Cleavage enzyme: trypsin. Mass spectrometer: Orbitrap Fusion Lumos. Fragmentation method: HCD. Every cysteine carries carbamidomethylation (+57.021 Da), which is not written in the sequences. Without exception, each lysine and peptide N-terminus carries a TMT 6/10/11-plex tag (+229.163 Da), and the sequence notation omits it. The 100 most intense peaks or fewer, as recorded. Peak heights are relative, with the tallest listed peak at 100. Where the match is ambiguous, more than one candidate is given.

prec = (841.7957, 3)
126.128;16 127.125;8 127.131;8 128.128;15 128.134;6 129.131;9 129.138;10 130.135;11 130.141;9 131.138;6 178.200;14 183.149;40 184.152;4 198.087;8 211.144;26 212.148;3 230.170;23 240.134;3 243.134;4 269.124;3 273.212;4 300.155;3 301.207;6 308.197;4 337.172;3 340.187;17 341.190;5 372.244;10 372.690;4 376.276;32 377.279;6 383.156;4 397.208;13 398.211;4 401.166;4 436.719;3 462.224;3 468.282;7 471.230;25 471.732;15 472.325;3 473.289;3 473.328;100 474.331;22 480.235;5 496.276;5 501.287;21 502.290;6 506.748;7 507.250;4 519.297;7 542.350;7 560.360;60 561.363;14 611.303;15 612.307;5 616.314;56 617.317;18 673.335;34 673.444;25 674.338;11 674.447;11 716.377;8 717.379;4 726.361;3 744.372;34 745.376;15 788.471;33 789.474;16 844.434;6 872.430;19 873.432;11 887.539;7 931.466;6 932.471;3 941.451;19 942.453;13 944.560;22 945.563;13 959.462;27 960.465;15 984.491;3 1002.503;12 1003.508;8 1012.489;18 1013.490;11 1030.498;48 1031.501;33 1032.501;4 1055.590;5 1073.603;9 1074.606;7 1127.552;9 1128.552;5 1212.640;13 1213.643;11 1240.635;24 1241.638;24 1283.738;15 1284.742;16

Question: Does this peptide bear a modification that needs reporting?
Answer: Yes, it carries deamidation on N4.

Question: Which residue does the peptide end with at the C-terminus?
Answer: The residue is lysine (K).

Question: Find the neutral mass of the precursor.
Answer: With 1.00728 as the proton mass, (m/z − 1.00728) × 3 = 2522.365 Da.

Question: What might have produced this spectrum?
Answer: AAEN[Deamidated]GAQSAPLPLEGVDISPK
Confidence: confident
Also possible: none in contention

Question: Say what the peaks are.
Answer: 473.328 (y(2)), 560.360 (y(3)), 616.314 (b(4)), 1030.498 (b(9)), 183.149 (int. PL-CO), 673.335 (b(5)), 744.372 (b(6)), 788.471 (y(5)), 1031.501 (b(9) M+1), 376.276 (y(1)), 959.462 (b(8)), 211.144 (int. PL), 673.444 (y(4)), 1241.638 (b(11) M+1), 1240.635 (b(11)), 230.170 (cleaved tag), 944.560 (y(7)), 474.331 (y(2) M+1), 501.287 (b(3)), 941.451 (b(8)-H2O), 872.430 (b(7)), 1012.489 (b(9)-H2O), 617.317 (b(4) M+1), 340.187 (int. PLE), 789.474 (y(5) M+1), 126.128 (reporter ion), 1284.742 (y(10) M+1), 611.303 (int. PLEGVD), 128.128 (reporter ion), 960.465 (b(8) M+1), 1283.738 (y(10)), 745.376 (b(6) M+1), 561.363 (y(3) M+1), 397.208 (int. PLEG), 945.563 (y(7) M+1), 1212.640 (a(11)), 942.453 (b(8)-H2O M+1), 1002.503 (a(9)), 1213.643 (a(11) M+1), 130.135 (reporter ion), 1013.490 (b(9)-H2O M+1), 674.447 (y(4) M+1), 674.338 (b(5) M+1), 873.432 (b(7) M+1), 372.244 (b(2)), 129.138 (reporter ion), 1073.603 (y(8)), 130.141 (reporter ion), 129.131 (reporter ion), 1127.552 (b(10)), 716.377 (a(6)), 1003.508 (a(9) M+1), 127.131 (reporter ion), 127.125 (reporter ion), 1074.606 (y(8) M+1), 887.539 (y(6)), 542.350 (y(3)-H2O), 844.434 (a(7)), 377.279 (y(1) M+1), 301.207 (b(1)), 131.138 (reporter ion), 128.134 (reporter ion), 931.466 (a(8)), 502.290 (b(3) M+1), 612.307 (int. PLEGVD M+1), 496.276 (int. PLEGV), 1055.590 (y(8)-H2O), 341.190 (int. PLE M+1), 1128.552 (b(10) M+1), 308.197 (int. PLP), 401.166 (int. EGVD), 717.379 (a(6) M+1), 184.152 (int. PL-CO M+1), 243.134 (int. LE), 273.212 (a(1)), 1032.501 (b(9) M+2), 398.211 (int. PLEG M+1), 212.148 (int. PL M+1), 932.471 (a(8) M+1), 300.155 (int. LEG), 726.361 (b(6)-H2O), 473.289 (a(3))

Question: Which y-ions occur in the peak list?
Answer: y1, y2, y3, y4, y5, y6, y7, y8 and y10.

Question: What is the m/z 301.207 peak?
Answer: What appears at m/z 301.207 is b(1), namely the first residue (A), charge 1+.

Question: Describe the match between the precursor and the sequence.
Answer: The theoretical value, m/z 841.7951, yields a relative error of +0.7 ppm.